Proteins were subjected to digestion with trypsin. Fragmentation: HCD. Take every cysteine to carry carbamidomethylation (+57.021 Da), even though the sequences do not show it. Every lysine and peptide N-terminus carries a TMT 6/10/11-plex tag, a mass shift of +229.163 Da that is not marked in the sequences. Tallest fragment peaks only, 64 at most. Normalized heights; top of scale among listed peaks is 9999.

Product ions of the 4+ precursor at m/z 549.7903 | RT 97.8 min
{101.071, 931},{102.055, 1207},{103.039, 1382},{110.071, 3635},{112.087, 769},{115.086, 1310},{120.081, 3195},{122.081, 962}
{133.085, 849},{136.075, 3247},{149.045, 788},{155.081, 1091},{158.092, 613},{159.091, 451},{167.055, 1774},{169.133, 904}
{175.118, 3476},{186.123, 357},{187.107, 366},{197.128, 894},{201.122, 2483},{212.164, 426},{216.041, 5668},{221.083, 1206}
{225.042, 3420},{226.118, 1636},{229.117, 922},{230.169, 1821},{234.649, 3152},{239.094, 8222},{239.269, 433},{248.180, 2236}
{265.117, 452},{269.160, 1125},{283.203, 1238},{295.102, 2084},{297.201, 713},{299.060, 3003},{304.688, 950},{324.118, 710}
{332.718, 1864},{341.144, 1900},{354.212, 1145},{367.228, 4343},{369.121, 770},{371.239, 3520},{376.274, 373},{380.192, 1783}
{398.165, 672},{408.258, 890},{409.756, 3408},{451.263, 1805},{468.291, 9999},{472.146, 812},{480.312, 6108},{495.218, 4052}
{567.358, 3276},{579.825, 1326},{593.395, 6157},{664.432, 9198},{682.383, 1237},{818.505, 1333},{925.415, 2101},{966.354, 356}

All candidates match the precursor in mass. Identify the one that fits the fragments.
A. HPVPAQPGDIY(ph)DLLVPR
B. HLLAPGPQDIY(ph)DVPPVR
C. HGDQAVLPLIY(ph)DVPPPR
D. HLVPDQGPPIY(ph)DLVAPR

HLLAPGPQDIY(ph)DVPPVR, option B. In terms of matched b and y ions, the counts are 4 for A, 17 for B, 2 for C and 3 for D.

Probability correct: 99%
Peak identities:
| m/z | ion |
|---|---|
| 468.291 | y4 |
| 664.432 | b4 |
| 593.395 | b3 |
| 480.312 | b2 |
| 216.041 | imm(Y(ph)) |
| 367.228 | b1 |
| 495.218 | int(PGPQD) |
| 110.071 | imm(H) |
| 371.239 | y3 |
| 175.118 | y1 |
| 409.756 | b6^2 |
| 567.358 | y5 |
| 136.075 | imm(Y) |
| 234.649 | y4^2 |
| 201.122 | int(DI-CO) |
| 925.415 | y7 |
| 341.144 | int(PQD) |
| 332.718 | b4^2 |
| 230.169 | tag ion |
| 451.263 | y4-NH3 |
| 380.192 | int(PGPQ) |
| 226.118 | int(PQ) |
| 818.505 | b6 |
| 579.825 | b9^2 |
| 682.383 | y6 |
| 354.212 | y3-NH3 |
| 155.081 | int(PG) |
| 101.071 | imm(Q) |
| 229.117 | int(DI) |
| 169.133 | int(VP-CO) |
| 197.128 | int(VP) |
| 472.146 | int(DIY(ph)) |
| 112.087 | imm(R-NH3) |
| 297.201 | b3^2 |
| 398.165 | int(GPQD) |
| 158.092 | y1-NH3 |
| 186.123 | y3^2 |